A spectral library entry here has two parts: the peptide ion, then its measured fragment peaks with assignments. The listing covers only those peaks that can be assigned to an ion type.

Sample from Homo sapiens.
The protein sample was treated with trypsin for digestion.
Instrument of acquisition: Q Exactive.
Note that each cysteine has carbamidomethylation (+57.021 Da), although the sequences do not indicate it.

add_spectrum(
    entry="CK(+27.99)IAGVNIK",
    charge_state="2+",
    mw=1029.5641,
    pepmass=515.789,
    m_z=np.array([147.113, 157.096, 157.133, 185.128, 214.117, 242.150, 242.185, 260.197, 271.139, 299.117, 300.100, 317.127, 342.177, 374.241, 402.214, 427.265, 430.212, 506.778, 530.329, 601.364, 714.449, 870.538, 1030.567]),
    rel_int=np.array([26, 3, 8, 6, 3, 4, 5, 5, 7, 4, 14, 67, 13, 26, 4, 7, 28, 5, 39, 93, 100, 8, 36]),
    ann=["y1", "internal-GV", "internal-IA-CO", "internal-IA", "internal-VN", "internal-IAG", "y2-H2O", "y2", "internal-GVN", "b2-H2O", "b2-NH3", "b2", "internal-AGVN", "y3", "a3", "y8-NH3 2+", "b3", "precursor-H2O 2+", "y5", "y6", "y7", "y8", "precursor"]
)
ID confidence: probable